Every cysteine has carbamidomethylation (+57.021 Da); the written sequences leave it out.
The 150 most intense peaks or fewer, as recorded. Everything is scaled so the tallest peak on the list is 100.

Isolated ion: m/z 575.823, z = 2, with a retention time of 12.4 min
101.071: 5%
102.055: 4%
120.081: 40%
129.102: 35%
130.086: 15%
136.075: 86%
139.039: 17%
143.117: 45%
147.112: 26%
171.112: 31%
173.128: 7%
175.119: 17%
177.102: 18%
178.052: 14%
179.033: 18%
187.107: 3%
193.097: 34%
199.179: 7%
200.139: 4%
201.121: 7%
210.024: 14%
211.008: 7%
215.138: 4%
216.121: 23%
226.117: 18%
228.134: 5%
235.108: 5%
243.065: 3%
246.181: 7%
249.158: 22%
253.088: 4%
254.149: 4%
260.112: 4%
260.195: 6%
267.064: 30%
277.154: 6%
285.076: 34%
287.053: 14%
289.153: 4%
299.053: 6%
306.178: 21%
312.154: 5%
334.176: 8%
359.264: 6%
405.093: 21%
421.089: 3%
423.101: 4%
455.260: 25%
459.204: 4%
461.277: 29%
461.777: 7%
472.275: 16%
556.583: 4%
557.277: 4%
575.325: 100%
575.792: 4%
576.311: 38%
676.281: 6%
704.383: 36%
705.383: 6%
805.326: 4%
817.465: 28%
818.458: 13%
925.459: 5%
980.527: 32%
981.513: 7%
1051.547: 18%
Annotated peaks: 147.11 y1+ +K, 246.18 y2+ +V, 359.26 y3+ +I, 704.38 y6+ +ESE, 817.47 y7+ +L, 980.53 y8+ +Y, 171.11 b2+ +VA, 334.18 b3+ +Y, 129.10 y1-H2O+, 130.09 y1-NH3+, 143.12 a2+, 306.18 a3+, 459.20 int. LESE, 102.06 E immonium, 136.08 Y immonium, 705.38 y6+ M+1
Leading candidate: VAYLESEIVK - secure, 99%
Modified residues: none
Molecular formula: C53H87N11O17
Bond coverage: 6 of 9
Source protein: Coronin-A (corA, P27133)

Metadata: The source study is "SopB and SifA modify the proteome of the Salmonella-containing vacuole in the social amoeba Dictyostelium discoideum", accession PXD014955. Organisms in this study: Dictyostelium discoideum and Salmonella enterica subsp. enterica serovar Typhimurium str. 14028S. Sample conditions: fraction: gel slice 2. Digestion of the proteins employed trypsin. Mass spectrometer: Q Exactive. Fragmentation method: HCD.